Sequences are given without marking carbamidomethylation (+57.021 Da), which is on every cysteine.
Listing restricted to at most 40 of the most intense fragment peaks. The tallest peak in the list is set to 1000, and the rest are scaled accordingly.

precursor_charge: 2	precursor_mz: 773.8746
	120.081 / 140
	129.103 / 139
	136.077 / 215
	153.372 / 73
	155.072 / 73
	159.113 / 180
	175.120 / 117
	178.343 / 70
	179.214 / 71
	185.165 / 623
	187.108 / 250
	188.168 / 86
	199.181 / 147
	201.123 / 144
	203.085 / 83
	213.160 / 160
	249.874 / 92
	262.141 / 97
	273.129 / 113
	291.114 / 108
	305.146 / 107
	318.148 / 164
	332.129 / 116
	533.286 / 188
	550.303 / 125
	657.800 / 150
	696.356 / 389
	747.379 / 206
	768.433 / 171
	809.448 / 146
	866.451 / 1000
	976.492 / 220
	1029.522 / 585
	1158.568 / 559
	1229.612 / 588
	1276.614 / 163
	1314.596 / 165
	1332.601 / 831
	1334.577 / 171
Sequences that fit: {"SVMAEYGLYGAMVR": "99%"}
PTMs: none; Formula: C68H107N17O20S2; Calculated monoisotopic mass: 1545.7320 Da; Observed mass: 1545.735 Da
Ions assigned: y1 +R = 175.120, y5 = 533.286, y6 +Y = 696.356, y7 +L = 809.448, y8 +G = 866.451, y9 +Y = 1029.522, y10 +E = 1158.568, y11 +A = 1229.612, b2 +SV = 187.108, b3 +M = 318.148, a2 = 159.113, internal MA = 203.085, internal MAE = 332.129, imm Y = 136.077

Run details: Organism of origin: Homo sapiens. The technique used to fragment the peptides was HCD.